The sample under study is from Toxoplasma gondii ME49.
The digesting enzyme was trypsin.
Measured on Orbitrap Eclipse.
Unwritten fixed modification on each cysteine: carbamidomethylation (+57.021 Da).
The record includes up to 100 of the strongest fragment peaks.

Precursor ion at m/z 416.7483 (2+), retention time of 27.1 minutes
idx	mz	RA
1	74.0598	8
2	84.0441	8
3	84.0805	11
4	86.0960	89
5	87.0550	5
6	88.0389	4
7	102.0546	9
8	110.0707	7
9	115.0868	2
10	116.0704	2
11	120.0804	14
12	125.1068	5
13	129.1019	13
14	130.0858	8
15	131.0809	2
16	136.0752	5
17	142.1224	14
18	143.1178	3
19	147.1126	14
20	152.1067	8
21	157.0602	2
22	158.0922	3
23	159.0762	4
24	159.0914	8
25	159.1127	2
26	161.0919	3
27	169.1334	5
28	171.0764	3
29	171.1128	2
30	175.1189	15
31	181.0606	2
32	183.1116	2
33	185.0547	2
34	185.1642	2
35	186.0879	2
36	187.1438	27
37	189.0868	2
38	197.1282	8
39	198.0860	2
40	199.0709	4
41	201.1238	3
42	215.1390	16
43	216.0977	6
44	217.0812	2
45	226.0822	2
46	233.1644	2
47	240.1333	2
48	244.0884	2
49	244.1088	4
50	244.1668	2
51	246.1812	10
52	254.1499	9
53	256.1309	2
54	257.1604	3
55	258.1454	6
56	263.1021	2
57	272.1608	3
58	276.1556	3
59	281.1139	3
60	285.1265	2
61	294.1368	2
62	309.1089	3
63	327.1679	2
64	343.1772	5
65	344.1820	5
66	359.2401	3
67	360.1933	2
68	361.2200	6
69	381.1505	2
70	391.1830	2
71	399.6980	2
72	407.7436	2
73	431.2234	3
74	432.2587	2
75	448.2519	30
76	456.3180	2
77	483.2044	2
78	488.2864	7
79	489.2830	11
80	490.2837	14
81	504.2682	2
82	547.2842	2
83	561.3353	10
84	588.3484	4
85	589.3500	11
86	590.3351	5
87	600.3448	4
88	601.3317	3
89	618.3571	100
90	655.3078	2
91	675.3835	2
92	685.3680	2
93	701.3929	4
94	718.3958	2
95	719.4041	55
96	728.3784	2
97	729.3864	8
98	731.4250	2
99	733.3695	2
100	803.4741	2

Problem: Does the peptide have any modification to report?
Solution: None.

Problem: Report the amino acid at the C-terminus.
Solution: Arginine [R].

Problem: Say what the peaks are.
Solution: 175.12 [y1+ +R] | 361.22 [y3+ +SV] | 448.25 [y4+ +S] | 561.34 [y5+ +L] | 618.36 [y6+ +G] | 719.40 [y7+ +T] | 215.14 [b2+ +LT] | 272.16 [b3+ +G] | 158.09 [y1-NH3+] | 257.16 [y2-NH3+] | 431.22 [y4-NH3+] | 600.34 [y6-H2O+] | 601.33 [y6-NH3+] | 701.39 [y7-H2O+] | 197.13 [b2-H2O+] | 254.15 [b3-H2O+] | 187.14 [a2+] | 244.17 [a3+] | 407.74 [precursor-H2O++] | 131.08 [internal TG-CO] | 143.12 [internal GL-CO] | 159.08 [internal TG] | 171.11 [internal GL] | 183.11 [internal LS-H2O] | 201.12 [internal LS] | 240.13 [internal GLS-H2O] | 258.15 [internal GLS] | 74.06 [imm T] | 86.10 [imm L/I]

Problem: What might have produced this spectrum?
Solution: LTGLSSVR (high)

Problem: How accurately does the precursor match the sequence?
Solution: Expected m/z 416.7480; deviation +0.8 ppm.

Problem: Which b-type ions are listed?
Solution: b2 and b3.

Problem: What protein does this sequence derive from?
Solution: WD domain, G-beta repeat-containing protein (TGME49_228100, S8EXY8), residues 464 to 471.

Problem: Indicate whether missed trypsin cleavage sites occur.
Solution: No, none.